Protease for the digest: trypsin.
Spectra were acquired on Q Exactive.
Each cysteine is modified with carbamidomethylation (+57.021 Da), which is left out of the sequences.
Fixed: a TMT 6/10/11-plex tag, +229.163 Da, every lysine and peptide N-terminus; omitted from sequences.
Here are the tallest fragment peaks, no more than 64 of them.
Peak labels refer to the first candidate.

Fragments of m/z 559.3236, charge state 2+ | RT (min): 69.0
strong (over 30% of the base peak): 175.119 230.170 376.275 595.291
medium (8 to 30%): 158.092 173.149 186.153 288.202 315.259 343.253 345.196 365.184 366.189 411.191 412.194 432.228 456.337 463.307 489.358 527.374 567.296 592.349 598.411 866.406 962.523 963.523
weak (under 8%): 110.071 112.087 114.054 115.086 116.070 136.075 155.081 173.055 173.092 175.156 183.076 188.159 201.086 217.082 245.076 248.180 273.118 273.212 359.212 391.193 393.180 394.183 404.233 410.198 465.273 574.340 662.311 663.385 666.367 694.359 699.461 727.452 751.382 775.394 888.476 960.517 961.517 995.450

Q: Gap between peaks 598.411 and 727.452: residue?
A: A gap of 129.041 fits glutamate (E), residue mass 129.043.

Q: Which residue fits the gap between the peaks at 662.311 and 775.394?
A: For a gap of 113.083, the match is leucine or isoleucine (L/I), with residue mass 113.084.

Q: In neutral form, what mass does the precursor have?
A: 1116.633 Da; that is (m/z − 1.00728) times 2.

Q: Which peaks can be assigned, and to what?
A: 175.119 is y1 +R; 391.193 is y3 +TD; 662.311 is y6 +AAE; 775.394 is y7 +L; 343.253 is b1 +I; 456.337 is b2 +L; 527.374 is b3 +A; 598.411 is b4 +A; 727.452 is b5 +E; 158.092 is y1-NH3; 273.118 is y2-NH3; 315.259 is a1; 699.461 is a5; 112.087 is immonium R-NH3; 230.170 is intact tag

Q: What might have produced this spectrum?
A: ILAAETDR
Match confidence: very strong
Lower-ranked matches: none

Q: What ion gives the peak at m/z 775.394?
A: The peak at m/z 775.394 is assigned to y7, which represents the last 7 residues (LAAETDR), charge 1+.

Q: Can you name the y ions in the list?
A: y1, y3, y6 and y7.